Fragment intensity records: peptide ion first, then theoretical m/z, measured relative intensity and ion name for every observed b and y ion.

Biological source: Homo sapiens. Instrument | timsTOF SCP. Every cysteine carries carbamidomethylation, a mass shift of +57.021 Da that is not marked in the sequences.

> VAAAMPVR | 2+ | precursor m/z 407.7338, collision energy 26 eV
242.150 / 51% (b_3),
313.187 / 100% (b_4),
371.240 / 71% (y_3),
502.281 / 90% (y_4),
573.318 / 68% (y_5),
644.355 / 46% (y_6),
715.392 / 85% (y_7)

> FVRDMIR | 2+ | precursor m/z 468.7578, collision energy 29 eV
247.144 / 29% (b_2),
288.203 / 41% (y_2),
403.245 / 35% (b_3),
419.243 / 40% (y_3),
518.272 / 100% (b_4),
534.270 / 53% (y_4),
649.313 / 32% (b_5),
690.372 / 30% (y_5),
762.397 / 40% (b_6)

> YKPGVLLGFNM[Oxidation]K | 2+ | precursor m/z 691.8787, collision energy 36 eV
292.166 / 74% (b_2),
408.191 / 100% (y_3),
612.281 / 45% (y_5),
725.365 / 83% (y_6),
771.476 / 87% (b_7),
838.449 / 50% (y_7),
994.539 / 60% (y_9),
1091.592 / 32% (y_10)

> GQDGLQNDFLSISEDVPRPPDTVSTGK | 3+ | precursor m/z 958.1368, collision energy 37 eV
358.136 / 53% (b_4),
471.220 / 34% (b_5),
577.812 / 85% (y_11(2+)),
592.330 / 37% (y_6),
599.278 / 36% (b_6),
627.346 / 72% (y_12(2+)),
684.859 / 57% (y_13(2+)),
713.321 / 42% (b_7),
749.381 / 52% (y_14(2+)),
792.897 / 100% (y_15(2+)),
828.348 / 23% (b_8),
892.955 / 52% (y_17(2+)),
1080.545 / 37% (y_20(2+)),
1137.566 / 57% (y_21(2+)),
1201.595 / 67% (y_22(2+)),
1286.648 / 44% (y_24(2+))

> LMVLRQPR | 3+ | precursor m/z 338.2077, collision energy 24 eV
245.132 / 100% (b_2),
272.172 / 59% (y_2),
335.211 / 54% (y_5(2+)),
384.746 / 65% (y_6(2+)),
400.230 / 68% (y_3),
450.266 / 67% (y_7(2+)),
556.331 / 30% (y_4),
613.385 / 45% (b_5),
768.484 / 23% (y_6)